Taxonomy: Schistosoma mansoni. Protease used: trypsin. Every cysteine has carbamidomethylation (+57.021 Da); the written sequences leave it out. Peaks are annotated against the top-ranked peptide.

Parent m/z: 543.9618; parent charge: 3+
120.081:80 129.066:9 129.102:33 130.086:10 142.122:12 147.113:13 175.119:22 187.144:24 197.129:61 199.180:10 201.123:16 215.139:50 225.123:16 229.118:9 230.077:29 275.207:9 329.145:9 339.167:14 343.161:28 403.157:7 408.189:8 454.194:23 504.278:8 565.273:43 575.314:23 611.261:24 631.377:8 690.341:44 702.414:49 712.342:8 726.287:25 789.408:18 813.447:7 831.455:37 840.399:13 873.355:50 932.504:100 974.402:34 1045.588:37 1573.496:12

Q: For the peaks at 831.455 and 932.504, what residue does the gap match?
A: A gap of 101.049 fits threonine (T), residue mass 101.048.

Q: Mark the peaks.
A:
| m/z | ion |
|---|---|
| 932.50 | y8 |
| 215.14 | a2 |
| 702.41 | y6 |
| 831.46 | y7 |
| 1045.59 | y9 |
| 129.10 | y1-H2O |
| 343.16 | LND internal |
| 454.19 | b4-H2O |
| 225.12 | b2-H2O |
| 339.17 | b3-H2O |
| 147.11 | y1 |
| 130.09 | y1-NH3 |
| 329.15 | AEQ internal |
| 275.21 | y2 |
| 631.38 | y5 |
| 813.45 | y7-H2O |

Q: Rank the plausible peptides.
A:
#1 ELNDIITEAEQVKK (prob. 99%)
Another precursor seems to contribute: HAADLGFQVDALSER, 3+, precursor 543.60. Ions: y1 175.12, y4 504.28, b6 565.27, y5 575.31, y6 690.34, b7 712.34, y7 789.41, b8 840.40